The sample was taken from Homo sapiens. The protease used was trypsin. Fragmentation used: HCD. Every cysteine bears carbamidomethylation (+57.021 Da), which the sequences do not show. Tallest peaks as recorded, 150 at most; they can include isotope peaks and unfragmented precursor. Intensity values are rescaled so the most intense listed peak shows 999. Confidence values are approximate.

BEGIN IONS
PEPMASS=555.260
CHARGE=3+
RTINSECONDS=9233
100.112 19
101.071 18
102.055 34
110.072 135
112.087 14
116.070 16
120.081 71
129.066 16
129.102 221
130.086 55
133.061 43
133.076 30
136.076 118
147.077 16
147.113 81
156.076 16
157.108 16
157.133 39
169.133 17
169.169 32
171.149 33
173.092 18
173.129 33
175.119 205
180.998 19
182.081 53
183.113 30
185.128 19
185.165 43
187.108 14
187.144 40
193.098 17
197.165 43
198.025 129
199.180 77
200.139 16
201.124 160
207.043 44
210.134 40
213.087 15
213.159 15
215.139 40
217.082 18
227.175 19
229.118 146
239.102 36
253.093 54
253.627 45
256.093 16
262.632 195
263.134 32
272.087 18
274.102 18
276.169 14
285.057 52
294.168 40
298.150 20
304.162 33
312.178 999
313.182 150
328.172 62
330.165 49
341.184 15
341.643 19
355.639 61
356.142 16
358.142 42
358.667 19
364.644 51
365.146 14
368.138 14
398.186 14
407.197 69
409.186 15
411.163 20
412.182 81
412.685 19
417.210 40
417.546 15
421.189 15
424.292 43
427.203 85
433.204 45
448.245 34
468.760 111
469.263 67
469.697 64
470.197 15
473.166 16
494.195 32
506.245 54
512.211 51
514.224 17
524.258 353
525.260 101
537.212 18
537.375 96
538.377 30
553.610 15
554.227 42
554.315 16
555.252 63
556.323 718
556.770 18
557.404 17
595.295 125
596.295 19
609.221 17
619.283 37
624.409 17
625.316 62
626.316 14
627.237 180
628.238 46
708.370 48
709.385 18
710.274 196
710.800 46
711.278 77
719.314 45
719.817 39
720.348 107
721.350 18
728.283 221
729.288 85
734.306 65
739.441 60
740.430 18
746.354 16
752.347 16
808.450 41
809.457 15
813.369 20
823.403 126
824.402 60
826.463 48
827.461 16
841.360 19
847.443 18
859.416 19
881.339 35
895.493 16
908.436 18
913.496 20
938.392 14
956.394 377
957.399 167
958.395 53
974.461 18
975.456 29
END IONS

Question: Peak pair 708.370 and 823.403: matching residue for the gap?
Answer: The observed gap, 115.033, agrees with the residue mass of aspartate (D), 115.027.

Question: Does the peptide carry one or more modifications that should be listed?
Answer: Yes, the peptide carries deamidation on N13.

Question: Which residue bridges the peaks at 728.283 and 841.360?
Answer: With a residue mass of 113.084, leucine or isoleucine (L/I) matches the gap of 113.077.

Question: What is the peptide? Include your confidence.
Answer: {"HDSATDTIDIAPN(deam)HR": "99%"}

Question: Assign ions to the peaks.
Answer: y1 at 175.119 | y2 at 312.178 | y3 at 427.203 | y4 at 524.258 | y4 2+ at 262.632 | y5 at 595.295 | y5 2+ at 298.150 | y6 at 708.370 | y7 at 823.403 | b2 at 253.093 | b4 at 411.163 | b5 at 512.211 | b6 at 627.237 | b7 at 728.283 | b7 2+ at 364.644 | b8 at 841.360 | b8 2+ at 421.189 | b9 at 956.394 | b12 2+ at 619.283 | y1-H2O at 157.108 | y2-H2O at 294.168 | y4-H2O at 506.245 | b5-H2O at 494.195 | b6-H2O at 609.221 | b7-H2O at 710.274 | b7-H2O 2+ at 355.639 | b8-H2O 2+ at 412.182 | b9-H2O at 938.392 | b9-H2O 2+ at 469.697 | a8 at 813.369 | internal IA-CO at 157.133 | internal AT at 173.092 | internal IA at 185.128 | internal TI-CO at 187.144 | internal ID-CO at 201.124 | internal PN(deam) at 213.087 | internal TI at 215.139 | internal TD at 217.082 | internal ID at 229.118 | internal DSA-H2O at 256.093 | internal DSA at 274.102 | internal DTI at 330.165 | Imm-H at 110.072 | Imm-R-NH3 at 112.087 | y4 2+ 13C at 263.134 | y2 13C at 313.182 | b7-H2O 2+ 13C at 356.142 | b7 2+ 13C at 365.146 | b8-H2O 2+ 13C at 412.685 | b9-H2O 2+ 13C at 470.197 | y4 13C at 525.260 | y5 13C at 596.295 | b6 13C at 628.238 | b7-H2O 13C at 711.278 | b7 13C at 729.288 | y7 13C at 824.402 | b9 13C at 957.399 | b9 13C2 at 958.395

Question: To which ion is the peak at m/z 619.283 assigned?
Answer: Identity of m/z 619.283: b12 2+ - the first 12 residues (HDSATDTIDIAP), charge 2+.

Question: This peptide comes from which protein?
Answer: TGF-beta receptor type-1 (TGFBR1, P36897), residues 358 to 372.

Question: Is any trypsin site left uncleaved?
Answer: There are none.

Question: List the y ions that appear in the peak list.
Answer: y1, y2, y3, y4, y5, y6 and y7.